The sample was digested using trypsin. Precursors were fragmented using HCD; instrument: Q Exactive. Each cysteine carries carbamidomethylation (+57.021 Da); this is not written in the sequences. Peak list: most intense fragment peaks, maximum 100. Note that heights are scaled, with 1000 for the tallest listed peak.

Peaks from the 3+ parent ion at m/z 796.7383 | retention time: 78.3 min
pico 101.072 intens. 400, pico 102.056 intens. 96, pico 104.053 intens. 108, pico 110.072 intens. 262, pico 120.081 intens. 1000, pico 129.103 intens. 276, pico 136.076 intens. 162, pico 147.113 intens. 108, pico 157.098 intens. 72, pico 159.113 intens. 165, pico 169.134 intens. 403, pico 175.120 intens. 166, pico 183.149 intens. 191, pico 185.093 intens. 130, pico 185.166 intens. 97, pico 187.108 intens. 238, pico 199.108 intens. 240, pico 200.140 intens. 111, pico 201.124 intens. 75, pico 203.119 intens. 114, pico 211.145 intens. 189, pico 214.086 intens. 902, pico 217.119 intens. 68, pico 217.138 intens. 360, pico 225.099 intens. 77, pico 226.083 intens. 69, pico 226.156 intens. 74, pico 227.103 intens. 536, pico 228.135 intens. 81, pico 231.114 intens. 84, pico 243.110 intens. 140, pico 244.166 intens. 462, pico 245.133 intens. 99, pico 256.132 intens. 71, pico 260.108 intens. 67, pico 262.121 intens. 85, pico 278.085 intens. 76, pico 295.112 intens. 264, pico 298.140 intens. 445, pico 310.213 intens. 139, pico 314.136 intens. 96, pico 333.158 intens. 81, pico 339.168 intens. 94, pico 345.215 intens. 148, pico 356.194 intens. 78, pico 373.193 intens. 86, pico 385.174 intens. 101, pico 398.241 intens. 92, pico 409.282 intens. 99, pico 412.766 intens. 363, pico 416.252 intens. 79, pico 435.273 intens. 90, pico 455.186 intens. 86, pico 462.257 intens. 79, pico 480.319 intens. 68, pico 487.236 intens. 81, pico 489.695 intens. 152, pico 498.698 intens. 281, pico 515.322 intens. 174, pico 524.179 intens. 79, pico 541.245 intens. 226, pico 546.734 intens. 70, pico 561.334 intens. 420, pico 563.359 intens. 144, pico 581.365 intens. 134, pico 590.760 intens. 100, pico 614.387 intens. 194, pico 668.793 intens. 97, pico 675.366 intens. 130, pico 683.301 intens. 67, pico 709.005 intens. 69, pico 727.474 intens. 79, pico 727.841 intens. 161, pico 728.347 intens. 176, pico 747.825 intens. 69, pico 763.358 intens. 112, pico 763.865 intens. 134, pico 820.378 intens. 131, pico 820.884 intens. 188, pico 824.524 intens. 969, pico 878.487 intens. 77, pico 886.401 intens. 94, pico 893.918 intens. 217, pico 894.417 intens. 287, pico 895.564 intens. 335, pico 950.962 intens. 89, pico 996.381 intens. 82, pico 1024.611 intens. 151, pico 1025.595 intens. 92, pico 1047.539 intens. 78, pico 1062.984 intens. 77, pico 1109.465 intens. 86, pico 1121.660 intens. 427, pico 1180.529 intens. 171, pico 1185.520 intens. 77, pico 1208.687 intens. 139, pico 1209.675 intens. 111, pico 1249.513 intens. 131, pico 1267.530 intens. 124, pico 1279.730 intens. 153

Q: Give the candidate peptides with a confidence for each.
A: FM(ox)NDTFHSIASPEAPLVVATPK (high, 99%)

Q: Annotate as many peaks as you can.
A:
147.113: y1+ +K
244.166: y2+ +P
345.215: y3+ +T
416.252: y4+ +A
515.322: y5+ +V
614.387: y6+ +V
727.474: y7+ +L
824.524: y8+ +P
412.766: y8++
895.564: y9+ +A
1024.611: y10+ +E
1121.660: y11+ +P
561.334: y11++
1208.687: y12+ +S
1279.730: y13+ +A
1047.539: y20++
295.112: b2+ +FM(ox)
524.179: b4+ +ND
455.186: b7++ +TFH
996.381: b8+ +S
498.698: b8++
1109.465: b9+ +I
1180.529: b10+ +A
590.760: b10++
1267.530: b11+ +S
129.103: y1-H2O+
226.156: y2-H2O+
398.241: y4-H2O+
231.114: b2-CH4SO+
489.695: b8-H2O++
546.734: b9-NH3++
157.098: SP-CO internal
183.149: PL-CO internal
185.093: SP internal
199.108: TP internal
201.124: SI internal
211.145: PL internal
225.099: HS internal
227.103: PE internal
256.132: ASP internal
298.140: PEA internal
310.213: PLV internal
314.136: SPE internal
385.174: ASPE internal
409.282: PLVV internal
480.319: PLVVA internal
581.365: PLVVAT internal
102.056: immonium E
104.053: immonium M
110.072: immonium H
120.081: immonium F

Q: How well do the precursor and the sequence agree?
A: Since the calculated m/z is 796.7350, the error works out to +4.2 ppm.

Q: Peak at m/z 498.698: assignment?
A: You are looking at b8++ at m/z 498.698, which corresponds to the first 8 residues (FMNDTFHS), charge 2+.